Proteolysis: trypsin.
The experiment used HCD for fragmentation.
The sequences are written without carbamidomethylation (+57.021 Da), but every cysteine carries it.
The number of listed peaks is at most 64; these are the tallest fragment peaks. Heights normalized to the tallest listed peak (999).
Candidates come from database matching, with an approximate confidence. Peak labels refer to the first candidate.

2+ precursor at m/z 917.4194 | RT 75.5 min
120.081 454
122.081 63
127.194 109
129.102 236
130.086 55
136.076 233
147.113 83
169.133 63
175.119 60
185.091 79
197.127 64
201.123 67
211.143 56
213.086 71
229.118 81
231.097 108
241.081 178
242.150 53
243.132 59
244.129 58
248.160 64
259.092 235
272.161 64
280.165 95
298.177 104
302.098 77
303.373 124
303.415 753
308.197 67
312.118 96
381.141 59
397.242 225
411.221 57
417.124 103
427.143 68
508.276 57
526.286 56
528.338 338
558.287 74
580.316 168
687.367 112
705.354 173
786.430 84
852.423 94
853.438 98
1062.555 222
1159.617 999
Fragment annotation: 147.113 -> y1 +K | 248.160 -> y2 +T | 411.221 -> y3 +Y | 558.287 -> y4 +F | 705.354 -> y5 +F | 852.423 -> y6 +F | 1062.555 -> y8 +PL | 1159.617 -> y9 +P | 580.316 -> y9++ | 259.092 -> b2 +EE | 129.102 -> y1-H2O | 130.086 -> y1-NH3 | 241.081 -> b2-H2O | 312.118 -> b3-H2O | 427.143 -> b4-H2O | 231.097 -> a2 | 185.091 -> int. DP-CO | 211.143 -> int. PL | 213.086 -> int. DP | 302.098 -> int. ADD | 308.197 -> int. PPL | 417.124 -> int. ADDD | 120.081 -> F immonium | 136.076 -> Y immonium
Potential peptides:
- EEADDDPPLFFFYTK (confidence 99%)
Elemental formula: C87H116N16O28
Precursor error: +5.3 ppm
Intensity explained: 59%
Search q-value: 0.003
Precursor neutral mass: 1832.824 Da